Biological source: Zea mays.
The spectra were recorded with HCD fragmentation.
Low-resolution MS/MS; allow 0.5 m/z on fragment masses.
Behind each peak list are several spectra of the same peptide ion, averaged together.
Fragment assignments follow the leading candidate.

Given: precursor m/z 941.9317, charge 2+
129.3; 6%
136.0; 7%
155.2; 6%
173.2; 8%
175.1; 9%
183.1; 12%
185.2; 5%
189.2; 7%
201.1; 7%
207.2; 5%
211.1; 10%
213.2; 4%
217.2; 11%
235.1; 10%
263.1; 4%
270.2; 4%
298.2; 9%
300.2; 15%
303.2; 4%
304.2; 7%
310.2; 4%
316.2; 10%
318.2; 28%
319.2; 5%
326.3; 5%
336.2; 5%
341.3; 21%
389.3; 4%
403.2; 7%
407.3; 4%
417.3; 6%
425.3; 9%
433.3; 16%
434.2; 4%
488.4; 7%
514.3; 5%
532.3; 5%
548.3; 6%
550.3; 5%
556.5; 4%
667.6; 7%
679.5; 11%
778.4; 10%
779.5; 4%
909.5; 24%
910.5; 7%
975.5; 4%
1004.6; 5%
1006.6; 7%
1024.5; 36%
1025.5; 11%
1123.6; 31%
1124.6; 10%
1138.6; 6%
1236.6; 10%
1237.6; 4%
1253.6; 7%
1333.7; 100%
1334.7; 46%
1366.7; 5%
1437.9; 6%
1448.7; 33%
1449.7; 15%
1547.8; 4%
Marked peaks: 175.1 y1 +R; 304.2 y2 +E; 433.3 y3 +E; 548.3 y4 +D; 679.5 y5 +M; 778.4 y6 +V; 909.5 y7 +M; 1024.5 y8 +D; 1123.6 y9 +V; 1236.6 y10 +I; 1333.7 y11 +P; 667.6 y11 2+; 1448.7 y12 +D; 1547.8 y13 +V; 235.1 b2 +FS; 336.2 b3 +T; 550.3 b5 +VD; 217.2 b2-H2O; 318.2 b3-H2O; 417.3 b4-H2O; 532.3 b5-H2O; 207.2 a2; 407.3 a4; 434.2 y3 13C; 779.5 y6 13C; 910.5 y7 13C; 1025.5 y8 13C; 1124.6 y9 13C; 1237.6 y10 13C; 1334.7 y11 13C; 1449.7 y12 13C
Leading candidate: FSTVDPIVDMVMDEER - 99%
Modifications: none
Chemical formula: C80H127N19O29S2
Monoisotopic mass: 1881.8489 Da